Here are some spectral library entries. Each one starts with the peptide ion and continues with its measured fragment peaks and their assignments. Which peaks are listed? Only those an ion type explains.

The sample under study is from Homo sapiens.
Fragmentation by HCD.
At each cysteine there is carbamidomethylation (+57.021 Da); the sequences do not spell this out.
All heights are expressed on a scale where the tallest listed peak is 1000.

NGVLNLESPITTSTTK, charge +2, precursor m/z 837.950
<peaks>
129.102(129) = y1-H2O;
130.086(58) = y1-NH3;
144.077(81) = a2;
147.113(89) = y1;
172.072(394) = b2;
185.092(75) = int. SP;
228.135(232) = int. LN;
243.146(122) = a3;
248.160(32) = y2;
253.130(114) = b3-H2O;
254.114(189) = b3-NH3;
271.140(1000) = b3;
327.202(33) = int. VLN;
341.219(63) = int. LNL;
349.206(66) = y3;
367.199(52) = b4-NH3;
384.223(65) = b4;
481.242(216) = b5-NH3;
537.287(116) = y5;
594.323(156) = b6-NH3;
611.348(64) = b6;
638.334(255) = y6;
723.366(34) = b7-NH3;
848.473(560) = y8;
935.506(599) = y9;
1046.536(154) = y10-H2O;
1064.550(604) = y10;
1177.636(245) = y11;
1274.646(52) = y12-NH3;
1291.672(271) = y12;
1387.723(53) = y13-NH3;
1404.759(201) = y13
</peaks>
Match confidence: 99%